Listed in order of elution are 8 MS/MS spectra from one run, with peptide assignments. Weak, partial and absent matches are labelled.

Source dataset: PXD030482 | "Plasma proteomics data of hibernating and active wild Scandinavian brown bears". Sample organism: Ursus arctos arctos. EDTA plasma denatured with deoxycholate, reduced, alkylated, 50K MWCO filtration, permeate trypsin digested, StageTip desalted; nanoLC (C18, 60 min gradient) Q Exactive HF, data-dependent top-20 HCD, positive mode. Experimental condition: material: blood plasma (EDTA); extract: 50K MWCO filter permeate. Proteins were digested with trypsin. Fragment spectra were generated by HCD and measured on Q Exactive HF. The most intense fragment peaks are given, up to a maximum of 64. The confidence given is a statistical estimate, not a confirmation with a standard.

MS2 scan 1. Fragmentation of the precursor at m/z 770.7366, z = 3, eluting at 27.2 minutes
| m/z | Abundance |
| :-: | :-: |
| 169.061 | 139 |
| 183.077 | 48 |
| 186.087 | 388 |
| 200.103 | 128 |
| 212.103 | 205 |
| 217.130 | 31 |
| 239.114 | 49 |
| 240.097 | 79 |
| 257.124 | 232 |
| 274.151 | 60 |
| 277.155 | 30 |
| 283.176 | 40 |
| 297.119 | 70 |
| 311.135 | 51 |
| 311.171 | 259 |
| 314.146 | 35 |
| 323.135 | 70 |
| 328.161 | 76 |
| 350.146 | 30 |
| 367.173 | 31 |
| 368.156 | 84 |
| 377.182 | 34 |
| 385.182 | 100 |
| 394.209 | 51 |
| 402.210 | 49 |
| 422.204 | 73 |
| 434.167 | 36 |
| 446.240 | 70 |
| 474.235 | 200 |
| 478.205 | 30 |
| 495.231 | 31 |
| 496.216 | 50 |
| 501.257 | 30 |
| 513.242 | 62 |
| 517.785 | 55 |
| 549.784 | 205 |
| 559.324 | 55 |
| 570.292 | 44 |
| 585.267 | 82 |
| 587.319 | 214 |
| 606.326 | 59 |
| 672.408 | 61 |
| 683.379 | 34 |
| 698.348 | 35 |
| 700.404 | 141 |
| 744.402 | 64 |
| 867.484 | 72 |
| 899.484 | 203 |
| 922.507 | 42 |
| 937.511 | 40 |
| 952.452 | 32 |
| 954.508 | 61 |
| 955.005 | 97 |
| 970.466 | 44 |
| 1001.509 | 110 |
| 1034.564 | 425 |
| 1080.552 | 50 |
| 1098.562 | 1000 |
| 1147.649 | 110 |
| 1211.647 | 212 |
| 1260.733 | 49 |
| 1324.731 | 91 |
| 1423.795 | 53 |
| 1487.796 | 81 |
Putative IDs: no reliable match

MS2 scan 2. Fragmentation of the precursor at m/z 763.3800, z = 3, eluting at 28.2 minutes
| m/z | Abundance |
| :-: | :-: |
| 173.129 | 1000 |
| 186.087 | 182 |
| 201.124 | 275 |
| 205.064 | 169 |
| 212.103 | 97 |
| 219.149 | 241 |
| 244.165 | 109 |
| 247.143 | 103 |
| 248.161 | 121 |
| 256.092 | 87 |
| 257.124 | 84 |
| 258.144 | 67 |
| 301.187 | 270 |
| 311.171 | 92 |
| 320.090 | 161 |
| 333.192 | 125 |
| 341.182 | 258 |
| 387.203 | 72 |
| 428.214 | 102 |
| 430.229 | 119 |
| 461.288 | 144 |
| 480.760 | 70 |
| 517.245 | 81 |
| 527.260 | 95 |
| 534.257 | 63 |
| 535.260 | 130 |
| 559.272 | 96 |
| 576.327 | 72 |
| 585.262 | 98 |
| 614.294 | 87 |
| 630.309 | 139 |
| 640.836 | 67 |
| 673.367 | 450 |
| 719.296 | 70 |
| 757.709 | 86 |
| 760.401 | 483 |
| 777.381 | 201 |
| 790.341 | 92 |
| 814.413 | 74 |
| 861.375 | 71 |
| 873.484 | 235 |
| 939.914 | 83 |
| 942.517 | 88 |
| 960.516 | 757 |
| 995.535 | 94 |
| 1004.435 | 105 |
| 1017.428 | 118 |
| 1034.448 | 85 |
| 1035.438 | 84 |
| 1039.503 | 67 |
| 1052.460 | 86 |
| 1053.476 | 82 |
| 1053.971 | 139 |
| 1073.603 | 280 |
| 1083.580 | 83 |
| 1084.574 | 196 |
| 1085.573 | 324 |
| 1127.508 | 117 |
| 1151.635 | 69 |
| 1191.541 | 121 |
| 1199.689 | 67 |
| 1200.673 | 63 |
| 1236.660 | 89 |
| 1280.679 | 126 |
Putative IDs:
1. QSNN[Deamidated]KYAASSYLSLSPDKWK	50%
2. QSN[Deamidated]NKYAASSYLSLSPDKWK	40%
Assignments (best match): 333.192 [y2] | 461.288 [y3] | 673.367 [y5] | 760.401 [y6] | 873.484 [y7] | 960.516 [y8] | 480.760 [y8^2+] | 1073.603 [y9] | 1236.660 [y10] | 1052.460 [b10] | 942.517 [y8-H2O] | 719.296 [b6-NH3] | 790.341 [b7-NH3] | 861.375 [b8-NH3] | 1034.448 [b10-H2O] | 1035.438 [b10-NH3] | 757.709 [p-NH3^3+] | 341.182 [internal PDK] | 428.214 [internal SPDK] | 527.260 [internal PDKW]

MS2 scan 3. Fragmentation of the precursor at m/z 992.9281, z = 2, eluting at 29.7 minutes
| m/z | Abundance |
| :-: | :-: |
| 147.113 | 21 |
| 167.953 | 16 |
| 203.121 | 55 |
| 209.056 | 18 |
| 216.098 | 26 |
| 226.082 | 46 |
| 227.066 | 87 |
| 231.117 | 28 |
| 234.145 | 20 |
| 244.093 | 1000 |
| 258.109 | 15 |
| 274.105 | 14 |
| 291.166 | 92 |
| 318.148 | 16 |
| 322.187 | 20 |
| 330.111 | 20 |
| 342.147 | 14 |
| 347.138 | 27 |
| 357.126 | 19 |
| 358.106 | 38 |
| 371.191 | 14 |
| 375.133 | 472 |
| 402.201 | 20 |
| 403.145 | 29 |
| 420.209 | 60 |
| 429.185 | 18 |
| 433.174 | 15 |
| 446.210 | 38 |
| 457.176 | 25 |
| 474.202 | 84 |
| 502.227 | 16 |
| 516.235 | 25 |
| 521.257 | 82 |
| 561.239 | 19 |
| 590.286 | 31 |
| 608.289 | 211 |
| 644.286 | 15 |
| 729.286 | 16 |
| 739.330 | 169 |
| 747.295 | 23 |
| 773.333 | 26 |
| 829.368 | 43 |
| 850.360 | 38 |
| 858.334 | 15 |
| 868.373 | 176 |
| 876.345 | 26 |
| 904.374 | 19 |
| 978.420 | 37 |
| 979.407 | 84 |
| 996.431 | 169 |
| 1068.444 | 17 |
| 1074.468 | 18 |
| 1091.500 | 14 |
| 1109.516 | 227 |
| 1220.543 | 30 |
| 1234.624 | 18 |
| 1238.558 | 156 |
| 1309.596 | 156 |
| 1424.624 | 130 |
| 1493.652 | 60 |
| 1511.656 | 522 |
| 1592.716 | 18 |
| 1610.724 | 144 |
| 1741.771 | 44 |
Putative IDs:
1. DQMVSDAELQEMSTEGSK	99%
Assignments: 147.113 [y1] | 234.145 [y2] | 291.166 [y3] | 420.209 [y4] | 521.257 [y5] | 608.289 [y6] | 739.330 [y7] | 868.373 [y8] | 996.431 [y9] | 1109.516 [y10] | 1238.558 [y11] | 1309.596 [y12] | 1424.624 [y13] | 1511.656 [y14] | 1610.724 [y15] | 1741.771 [y16] | 244.093 [b2] | 375.133 [b3] | 474.202 [b4] | 561.239 [b5] | 747.295 [b7] | 876.345 [b8] | 402.201 [y4-H2O] | 850.360 [y8-H2O] | 978.420 [y9-H2O] | 979.407 [y9-NH3] | 1091.500 [y10-H2O] | 1220.543 [y11-H2O] | 1493.652 [y14-H2O] | 1592.716 [y15-H2O] | 226.082 [b2-H2O] | 227.066 [b2-NH3] | 357.126 [b3-H2O] | 358.106 [b3-NH3] | 457.176 [b4-NH3] | 729.286 [b7-H2O] | 858.334 [b8-H2O] | 216.098 [a2] | 347.138 [a3] | 446.210 [a4] | 203.121 [internal MV-CO] | 231.117 [internal MV] | 258.109 [internal QE] | 274.105 [internal SDA] | 318.148 [internal MVS] | 371.191 [internal ELQ] | 403.145 [internal SDAE] | 433.174 [internal MVSD]

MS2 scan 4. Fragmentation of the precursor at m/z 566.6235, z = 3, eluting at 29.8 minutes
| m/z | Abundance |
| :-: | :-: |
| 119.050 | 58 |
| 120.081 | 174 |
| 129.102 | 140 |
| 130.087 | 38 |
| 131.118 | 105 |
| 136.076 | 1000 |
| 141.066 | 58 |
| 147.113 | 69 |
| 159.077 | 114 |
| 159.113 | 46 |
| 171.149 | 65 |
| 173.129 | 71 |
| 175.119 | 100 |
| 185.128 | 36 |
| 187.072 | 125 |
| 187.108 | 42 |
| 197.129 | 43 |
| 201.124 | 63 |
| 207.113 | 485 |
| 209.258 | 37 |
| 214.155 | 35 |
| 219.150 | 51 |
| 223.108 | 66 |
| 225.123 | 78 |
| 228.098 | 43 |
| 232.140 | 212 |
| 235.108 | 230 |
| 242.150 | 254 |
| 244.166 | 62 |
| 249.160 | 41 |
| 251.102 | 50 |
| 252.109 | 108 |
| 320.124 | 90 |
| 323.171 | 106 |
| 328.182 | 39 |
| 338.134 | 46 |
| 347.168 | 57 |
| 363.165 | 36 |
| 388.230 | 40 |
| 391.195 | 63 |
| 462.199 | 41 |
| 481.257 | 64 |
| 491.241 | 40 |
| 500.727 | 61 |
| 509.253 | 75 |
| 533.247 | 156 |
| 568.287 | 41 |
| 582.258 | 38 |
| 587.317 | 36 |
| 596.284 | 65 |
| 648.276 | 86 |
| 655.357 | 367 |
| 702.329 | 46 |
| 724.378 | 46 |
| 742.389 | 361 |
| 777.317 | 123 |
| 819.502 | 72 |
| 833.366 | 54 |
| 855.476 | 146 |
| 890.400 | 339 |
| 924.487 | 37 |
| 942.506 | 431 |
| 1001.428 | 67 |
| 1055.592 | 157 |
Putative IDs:
1. YAASSYLSLSPD[Dehydrated]KWK	70%
Assignments: 147.113 [y1] | 655.357 [y5] | 328.182 [y5^2+] | 742.389 [y6] | 855.476 [y7] | 942.506 [y8] | 1055.592 [y9] | 235.108 [b2] | 129.102 [y1-H2O] | 130.087 [y1-NH3] | 724.378 [y6-H2O] | 924.487 [y8-H2O] | 462.199 [b5-H2O] | 207.113 [a2] | 141.066 [internal AS-H2O] | 159.077 [internal AS] | 173.129 [internal LS-CO] | 201.124 [internal LS] | 223.108 [internal SY-CO] | 251.102 [internal SY] | 320.124 [internal SSY-H2O] | 323.171 [internal PD[Dehydrated]K] | 338.134 [internal SSY] | 509.253 [internal PD[Dehydrated]KW] | 136.076 [immonium Y]

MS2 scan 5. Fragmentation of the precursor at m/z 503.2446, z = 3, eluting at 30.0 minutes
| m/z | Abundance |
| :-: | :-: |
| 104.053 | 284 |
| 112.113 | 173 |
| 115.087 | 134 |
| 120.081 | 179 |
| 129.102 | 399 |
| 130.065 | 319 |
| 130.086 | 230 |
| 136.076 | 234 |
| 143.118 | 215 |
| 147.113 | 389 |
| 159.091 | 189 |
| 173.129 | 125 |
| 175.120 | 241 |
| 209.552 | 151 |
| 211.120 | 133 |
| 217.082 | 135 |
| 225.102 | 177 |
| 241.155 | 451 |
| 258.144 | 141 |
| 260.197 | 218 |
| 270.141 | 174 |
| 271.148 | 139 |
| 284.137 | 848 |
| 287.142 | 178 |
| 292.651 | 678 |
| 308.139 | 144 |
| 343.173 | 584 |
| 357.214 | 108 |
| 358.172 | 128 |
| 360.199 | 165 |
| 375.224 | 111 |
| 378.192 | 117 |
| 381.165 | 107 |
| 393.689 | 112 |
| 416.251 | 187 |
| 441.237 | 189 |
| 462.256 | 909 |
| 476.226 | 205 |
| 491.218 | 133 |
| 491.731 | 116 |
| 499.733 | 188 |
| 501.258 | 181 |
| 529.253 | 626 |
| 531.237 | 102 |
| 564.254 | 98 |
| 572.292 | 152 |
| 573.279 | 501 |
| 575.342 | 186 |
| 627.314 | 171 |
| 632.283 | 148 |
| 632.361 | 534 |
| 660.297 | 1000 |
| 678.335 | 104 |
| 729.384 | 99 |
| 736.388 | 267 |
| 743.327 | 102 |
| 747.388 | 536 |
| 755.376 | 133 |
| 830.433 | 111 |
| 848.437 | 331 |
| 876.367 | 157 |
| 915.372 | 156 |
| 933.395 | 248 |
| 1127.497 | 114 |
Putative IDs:
1. ARDWMTDGISS[Formyl]LK	90%
Assignments: 147.113 [y1] | 260.197 [y2] | 375.224 [y3] | 462.256 [y4] | 575.342 [y5] | 632.361 [y6] | 747.388 [y7] | 848.437 [y8] | 343.173 [b3] | 529.253 [b4] | 660.297 [b5] | 876.367 [b7] | 933.395 [b8] | 129.102 [y1-H2O] | 130.086 [y1-NH3] | 357.214 [y3-H2O] | 729.384 [y7-H2O] | 830.433 [y8-H2O] | 632.283 [y11-NH3^2+] | 211.120 [b2-NH3] | 743.327 [b6-H2O] | 915.372 [b8-H2O] | 501.258 [a4] | 217.082 [internal TD] | 258.144 [internal GIS] | 104.053 [immonium M] | 159.091 [immonium W]

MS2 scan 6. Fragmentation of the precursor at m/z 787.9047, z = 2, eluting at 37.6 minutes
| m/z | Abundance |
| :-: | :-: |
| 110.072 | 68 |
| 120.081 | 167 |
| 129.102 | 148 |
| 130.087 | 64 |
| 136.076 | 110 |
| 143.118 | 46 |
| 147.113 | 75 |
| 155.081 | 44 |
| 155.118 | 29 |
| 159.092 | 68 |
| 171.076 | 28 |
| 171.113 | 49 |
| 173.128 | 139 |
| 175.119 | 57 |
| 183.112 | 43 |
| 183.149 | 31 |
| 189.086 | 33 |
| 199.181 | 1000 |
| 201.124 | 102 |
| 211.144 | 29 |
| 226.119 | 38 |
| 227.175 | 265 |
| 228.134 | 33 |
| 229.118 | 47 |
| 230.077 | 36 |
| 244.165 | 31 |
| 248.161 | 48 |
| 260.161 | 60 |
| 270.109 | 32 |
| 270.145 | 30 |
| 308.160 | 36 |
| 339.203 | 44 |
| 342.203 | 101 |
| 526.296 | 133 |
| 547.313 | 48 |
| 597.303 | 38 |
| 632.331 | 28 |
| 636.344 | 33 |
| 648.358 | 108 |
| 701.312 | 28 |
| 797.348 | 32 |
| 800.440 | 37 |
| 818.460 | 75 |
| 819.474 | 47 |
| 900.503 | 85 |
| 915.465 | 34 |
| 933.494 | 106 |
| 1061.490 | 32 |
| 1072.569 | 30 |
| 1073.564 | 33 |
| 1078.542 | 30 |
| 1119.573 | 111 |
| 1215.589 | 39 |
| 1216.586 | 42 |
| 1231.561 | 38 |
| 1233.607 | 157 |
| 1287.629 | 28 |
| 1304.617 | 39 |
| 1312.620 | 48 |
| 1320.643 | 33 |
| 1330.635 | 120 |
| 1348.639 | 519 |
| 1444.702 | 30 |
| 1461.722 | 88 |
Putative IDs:
1. LLDNWDS[Dehydrated]LTSTVTK	50%
2. LLDNWDSLT[Dehydrated]STVTK	10%
3. LLDNWDSLTST[Dehydrated]VTK	10%
4. LLDNWDSLTS[Dehydrated]TVTK	10%
Assignments (best match): 147.113 [y1] | 248.161 [y2] | 818.460 [y8] | 933.494 [y9] | 1119.573 [y10] | 1233.607 [y11] | 1348.639 [y12] | 1461.722 [y13] | 227.175 [b2] | 342.203 [b3] | 129.102 [y1-H2O] | 130.087 [y1-NH3] | 1215.589 [y11-H2O] | 1216.586 [y11-NH3] | 1330.635 [y12-H2O] | 1444.702 [y13-NH3] | 199.181 [a2] | 155.118 [internal S[Dehydrated]L-CO] | 171.076 [internal TS-H2O] | 173.128 [internal TV-CO] | 183.112 [internal S[Dehydrated]L] | 189.086 [internal TS] | 201.124 [internal TV] | 229.118 [internal LD] | 230.077 [internal DN] | 159.092 [immonium W]

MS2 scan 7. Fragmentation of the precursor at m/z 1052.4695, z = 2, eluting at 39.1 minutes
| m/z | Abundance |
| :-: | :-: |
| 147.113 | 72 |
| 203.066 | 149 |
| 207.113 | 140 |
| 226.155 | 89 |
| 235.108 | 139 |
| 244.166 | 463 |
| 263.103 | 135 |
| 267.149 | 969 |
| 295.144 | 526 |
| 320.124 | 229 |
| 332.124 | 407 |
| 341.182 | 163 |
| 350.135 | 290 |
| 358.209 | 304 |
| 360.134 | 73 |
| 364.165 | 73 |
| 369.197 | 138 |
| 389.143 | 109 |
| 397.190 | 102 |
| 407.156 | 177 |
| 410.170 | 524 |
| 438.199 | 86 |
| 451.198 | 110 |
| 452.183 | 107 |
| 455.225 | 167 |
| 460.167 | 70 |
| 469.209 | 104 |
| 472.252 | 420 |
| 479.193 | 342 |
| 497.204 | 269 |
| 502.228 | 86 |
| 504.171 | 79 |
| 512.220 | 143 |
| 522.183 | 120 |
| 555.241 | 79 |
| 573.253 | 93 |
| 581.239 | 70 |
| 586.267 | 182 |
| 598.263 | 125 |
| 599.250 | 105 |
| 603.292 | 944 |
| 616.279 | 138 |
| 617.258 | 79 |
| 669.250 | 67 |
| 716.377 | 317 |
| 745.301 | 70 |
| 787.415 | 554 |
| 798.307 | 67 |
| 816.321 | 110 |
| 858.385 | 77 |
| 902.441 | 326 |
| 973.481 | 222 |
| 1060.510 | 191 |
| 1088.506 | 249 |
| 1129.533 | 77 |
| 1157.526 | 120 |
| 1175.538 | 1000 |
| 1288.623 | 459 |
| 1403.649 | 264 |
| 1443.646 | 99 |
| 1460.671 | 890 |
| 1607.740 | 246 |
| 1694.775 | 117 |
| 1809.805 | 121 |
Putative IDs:
1. FFDSFGDLSS[Formyl]ADAIMNNPK	45%
2. FFDSFGDLS[Formyl]SADAIMNNPK	45%
Assignments (best match): 147.113 [y1] | 244.166 [y2] | 358.209 [y3] | 472.252 [y4] | 603.292 [y5] | 716.377 [y6] | 787.415 [y7] | 902.441 [y8] | 973.481 [y9] | 1088.506 [y10] | 1175.538 [y11] | 1288.623 [y12] | 1403.649 [y13] | 1460.671 [y14] | 1607.740 [y15] | 1694.775 [y16] | 1809.805 [y17] | 295.144 [b2] | 410.170 [b3] | 497.204 [b4] | 816.321 [b7] | 226.155 [y2-H2O] | 341.182 [y3-NH3] | 455.225 [y4-NH3] | 586.267 [y5-NH3] | 1157.526 [y11-H2O] | 1443.646 [y14-NH3] | 479.193 [b4-H2O] | 798.307 [b7-H2O] | 267.149 [a2] | 469.209 [a4] | 203.066 [internal DS] | 207.113 [internal SF-CO] | 235.108 [internal SF] | 263.103 [internal FD] | 320.124 [internal FGD] | 332.124 [internal FDS-H2O] | 350.135 [internal FDS] | 360.134 [internal MNN] | 407.156 [internal DSFG]

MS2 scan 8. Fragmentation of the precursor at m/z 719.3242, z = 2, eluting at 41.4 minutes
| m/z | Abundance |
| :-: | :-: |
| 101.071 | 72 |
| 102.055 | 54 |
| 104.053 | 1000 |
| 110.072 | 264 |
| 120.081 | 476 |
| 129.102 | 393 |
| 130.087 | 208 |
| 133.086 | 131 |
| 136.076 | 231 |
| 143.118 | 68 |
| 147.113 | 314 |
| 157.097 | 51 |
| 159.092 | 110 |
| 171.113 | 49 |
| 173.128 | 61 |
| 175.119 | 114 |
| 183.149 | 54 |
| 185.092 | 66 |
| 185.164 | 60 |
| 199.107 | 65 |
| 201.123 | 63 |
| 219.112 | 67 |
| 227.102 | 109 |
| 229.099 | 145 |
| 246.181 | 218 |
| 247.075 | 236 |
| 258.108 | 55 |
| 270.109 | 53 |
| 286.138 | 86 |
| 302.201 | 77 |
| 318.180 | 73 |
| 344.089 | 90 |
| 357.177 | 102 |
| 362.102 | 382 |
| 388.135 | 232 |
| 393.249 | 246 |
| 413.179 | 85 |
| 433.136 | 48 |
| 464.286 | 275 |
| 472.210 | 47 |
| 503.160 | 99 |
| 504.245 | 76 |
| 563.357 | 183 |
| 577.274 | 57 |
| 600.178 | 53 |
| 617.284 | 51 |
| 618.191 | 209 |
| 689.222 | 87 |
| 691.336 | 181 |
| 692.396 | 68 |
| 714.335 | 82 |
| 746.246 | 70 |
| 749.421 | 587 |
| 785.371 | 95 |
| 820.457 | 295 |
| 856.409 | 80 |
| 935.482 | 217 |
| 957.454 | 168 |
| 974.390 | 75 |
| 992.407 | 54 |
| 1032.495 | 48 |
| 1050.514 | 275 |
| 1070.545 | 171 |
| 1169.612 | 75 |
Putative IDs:
1. C[Pyro-carbamidomethyl]LMDDAGEVAFVK	65%
Assignments: 147.113 [y1] | 246.181 [y2] | 393.249 [y3] | 464.286 [y4] | 563.357 [y5] | 692.396 [y6] | 749.421 [y7] | 820.457 [y8] | 935.482 [y9] | 1050.514 [y10] | 388.135 [b3] | 503.160 [b4] | 618.191 [b5] | 689.222 [b6] | 746.246 [b7] | 129.102 [y1-H2O] | 130.087 [y1-NH3] | 1032.495 [y10-H2O] | 600.178 [b5-H2O] | 229.099 [a2] | 143.118 [internal VA-CO] | 171.113 [internal VA] | 219.112 [internal AF] | 247.075 [internal MD] | 258.108 [internal AGE] | 286.138 [internal GEV] | 318.180 [internal VAF] | 357.177 [internal AGEV] | 362.102 [internal MDD] | 433.136 [internal MDDA] | 102.055 [immonium E] | 104.053 [immonium M] | 120.081 [immonium F]